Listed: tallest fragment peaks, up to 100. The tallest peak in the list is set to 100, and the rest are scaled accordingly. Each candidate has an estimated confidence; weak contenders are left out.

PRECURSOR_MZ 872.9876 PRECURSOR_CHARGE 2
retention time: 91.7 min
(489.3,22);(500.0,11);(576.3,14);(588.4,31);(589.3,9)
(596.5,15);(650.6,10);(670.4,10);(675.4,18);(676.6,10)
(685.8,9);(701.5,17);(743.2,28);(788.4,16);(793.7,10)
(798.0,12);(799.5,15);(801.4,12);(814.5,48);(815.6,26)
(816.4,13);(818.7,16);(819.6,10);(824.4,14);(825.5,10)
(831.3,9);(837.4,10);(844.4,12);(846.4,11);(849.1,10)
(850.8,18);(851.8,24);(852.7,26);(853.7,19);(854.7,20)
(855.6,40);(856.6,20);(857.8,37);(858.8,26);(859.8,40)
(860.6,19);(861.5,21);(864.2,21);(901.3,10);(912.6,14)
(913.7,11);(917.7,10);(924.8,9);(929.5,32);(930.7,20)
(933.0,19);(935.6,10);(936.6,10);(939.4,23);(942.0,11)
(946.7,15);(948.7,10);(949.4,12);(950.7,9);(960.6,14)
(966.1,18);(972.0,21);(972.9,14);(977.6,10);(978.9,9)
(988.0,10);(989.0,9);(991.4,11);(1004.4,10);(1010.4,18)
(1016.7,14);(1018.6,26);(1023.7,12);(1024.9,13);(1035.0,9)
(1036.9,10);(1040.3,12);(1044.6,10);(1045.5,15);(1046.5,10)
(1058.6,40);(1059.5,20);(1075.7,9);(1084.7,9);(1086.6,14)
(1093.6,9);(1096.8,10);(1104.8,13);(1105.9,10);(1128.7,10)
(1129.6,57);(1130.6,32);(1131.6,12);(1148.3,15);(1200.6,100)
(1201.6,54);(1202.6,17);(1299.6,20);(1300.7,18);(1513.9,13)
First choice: LFNAVAAEDLIVKEGR
Chance of being right: 99%
PTMs: none; Molecular formula: C78H129N21O24; Explained intensity: 34%; Source protein: Thiamine thiazole synthase, chloroplastic (THI1, A0A9D4WFD5); Location: 184-199; Protein's organism: Pisum sativum; Neutral mass: 1743.961 Da; Order taken from the database: L1-N3, K13-E14, G15-R16
Peaks accounted for: 489.3 -> y4, 588.4 -> y5, 701.5 -> y6, 814.5 -> y7, 929.5 -> y8, 1058.6 -> y9, 1129.6 -> y10, 1200.6 -> y11, 1299.6 -> y12, 685.8 -> y13++, 1513.9 -> b14, 670.4 -> b7-NH3, 864.2 -> p-H2O++, 589.3 -> y5 isotope, 815.6 -> y7 isotope, 930.7 -> y8 isotope, 1059.5 -> y9 isotope, 1130.6 -> y10 isotope, 1201.6 -> y11 isotope, 1300.7 -> y12 isotope

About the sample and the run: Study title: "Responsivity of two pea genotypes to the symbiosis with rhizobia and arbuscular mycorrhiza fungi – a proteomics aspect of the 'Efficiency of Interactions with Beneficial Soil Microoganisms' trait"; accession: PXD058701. The sample is from Lathyrus oleraceus. Sample details: strain: k-3358 (low responsive); material: root; treatment: non-inoculated control; time: 4 weeks growth; medium: non-sterile soil. Peptides were produced with trypsin as the protease. MS/MS on LTQ Orbitrap, fragmentation by CID. Fragments were measured at unit resolution, so match them within 0.5 m/z.